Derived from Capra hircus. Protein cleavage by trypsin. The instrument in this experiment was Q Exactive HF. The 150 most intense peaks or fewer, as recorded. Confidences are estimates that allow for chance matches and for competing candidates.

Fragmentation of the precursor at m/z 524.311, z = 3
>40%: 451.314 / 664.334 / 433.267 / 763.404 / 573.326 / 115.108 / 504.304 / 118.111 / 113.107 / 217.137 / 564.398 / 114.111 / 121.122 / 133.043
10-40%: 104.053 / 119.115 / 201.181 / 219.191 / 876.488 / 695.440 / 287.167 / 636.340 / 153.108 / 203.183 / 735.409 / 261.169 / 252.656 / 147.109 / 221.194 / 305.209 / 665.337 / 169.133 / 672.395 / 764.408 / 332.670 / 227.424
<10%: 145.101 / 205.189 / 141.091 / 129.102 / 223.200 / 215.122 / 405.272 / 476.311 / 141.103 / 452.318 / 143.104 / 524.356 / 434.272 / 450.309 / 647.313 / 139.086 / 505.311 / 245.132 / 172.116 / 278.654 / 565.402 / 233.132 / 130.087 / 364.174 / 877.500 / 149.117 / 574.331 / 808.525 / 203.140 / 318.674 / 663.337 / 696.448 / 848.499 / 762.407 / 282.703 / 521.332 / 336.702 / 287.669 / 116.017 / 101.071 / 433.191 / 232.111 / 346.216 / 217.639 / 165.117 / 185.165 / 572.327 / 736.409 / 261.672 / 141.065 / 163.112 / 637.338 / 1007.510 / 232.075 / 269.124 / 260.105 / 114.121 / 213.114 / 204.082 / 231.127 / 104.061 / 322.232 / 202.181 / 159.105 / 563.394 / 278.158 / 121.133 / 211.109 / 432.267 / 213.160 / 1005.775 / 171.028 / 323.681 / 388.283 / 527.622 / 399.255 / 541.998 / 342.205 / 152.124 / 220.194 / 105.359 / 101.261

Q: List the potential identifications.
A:
1) [+304.2054]-QAC[+57.0215]VLMIK[+304.2054], probability 0.99

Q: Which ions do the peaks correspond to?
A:
451.314,y1
664.334,b3
433.267,b1
763.404,b4
115.108,tag reporter
504.304,b2
118.111,tag reporter
113.107,tag reporter
217.137,int LM-28
564.398,y2
114.111,tag reporter
121.122,tag reporter
133.043,imm. C(cam)
104.053,imm. M
119.115,tag reporter
876.488,b5
695.440,y3
636.340,a3
735.409,a4
305.209,cleaved tag
665.337,b3 iso1
764.408,b4 iso1
405.272,a1
476.311,a2
452.318,y1 iso1
434.272,b1 iso1
647.313,b3-17
505.311,b2 iso1
245.132,int LM
565.402,y2 iso1
808.525,y4
696.448,y3 iso1
282.703,y2^2
101.071,imm. Q
232.111,int C[+57.0215]V-28
185.165,int VL-28
736.409,a4 iso1
637.338,a3 iso1
232.075,int AC[+57.0215]
260.105,int C[+57.0215]V
114.121,tag reporter
213.160,int VL

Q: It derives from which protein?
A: Myosin-9 (A0A8C2N6Z5), residues 777 to 784; number of other genes with the same peptide: 6.

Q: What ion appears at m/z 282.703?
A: m/z 282.703, ion y2^2, the last 2 residues (IK), charge 2+.

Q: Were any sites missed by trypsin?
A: None were missed.